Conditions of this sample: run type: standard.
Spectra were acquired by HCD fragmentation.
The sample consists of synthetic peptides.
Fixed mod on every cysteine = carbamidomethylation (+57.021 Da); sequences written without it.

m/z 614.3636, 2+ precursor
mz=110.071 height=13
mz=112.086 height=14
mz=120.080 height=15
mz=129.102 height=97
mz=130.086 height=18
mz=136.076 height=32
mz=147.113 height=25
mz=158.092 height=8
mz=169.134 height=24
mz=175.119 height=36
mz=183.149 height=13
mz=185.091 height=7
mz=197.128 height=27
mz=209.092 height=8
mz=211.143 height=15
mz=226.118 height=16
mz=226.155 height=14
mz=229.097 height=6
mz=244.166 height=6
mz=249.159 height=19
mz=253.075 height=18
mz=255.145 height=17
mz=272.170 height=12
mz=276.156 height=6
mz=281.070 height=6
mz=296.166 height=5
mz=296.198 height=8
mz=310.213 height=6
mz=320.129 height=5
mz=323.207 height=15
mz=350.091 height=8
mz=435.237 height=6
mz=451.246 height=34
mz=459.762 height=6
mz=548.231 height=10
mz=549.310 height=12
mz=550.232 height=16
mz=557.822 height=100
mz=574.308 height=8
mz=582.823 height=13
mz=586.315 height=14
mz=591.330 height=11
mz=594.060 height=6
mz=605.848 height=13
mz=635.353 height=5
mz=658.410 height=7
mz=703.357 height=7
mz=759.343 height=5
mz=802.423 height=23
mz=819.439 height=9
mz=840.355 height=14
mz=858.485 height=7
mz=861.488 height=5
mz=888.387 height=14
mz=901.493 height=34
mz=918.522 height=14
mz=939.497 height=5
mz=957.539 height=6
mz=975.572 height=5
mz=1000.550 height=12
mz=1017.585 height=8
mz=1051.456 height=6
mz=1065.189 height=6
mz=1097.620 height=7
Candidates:
* IPVVVERYPR (0.99)
Theoretical neutral mass: 1226.7135 Da
Precursor mass error: -0.7 ppm
Explained intensity: 54%
Bond coverage: 8 of 9
Neutral mass: 1226.713 Da
Explained peaks: y1 175.119, y2 272.170, y3 435.237, y4 591.330, y6 819.439, y7 918.522, y7^2 459.762, y8 1017.585, y9^2 557.822, b2 211.143, b3 310.213, y1-NH3 158.092, y2-NH3 255.145, y4-NH3 574.308, y5-NH3 703.357, y6-NH3 802.423, y7-NH3 901.493, y7-NH3^2 451.246, y8-NH3 1000.550, y9-NH3 1097.620, y9-NH3^2 549.310, a2 183.149, precursor-NH3^2 605.848, internal PV-CO 169.134, internal PV 197.128, internal PVV 296.198, R-NH3 immonium 112.086, Y immonium 136.076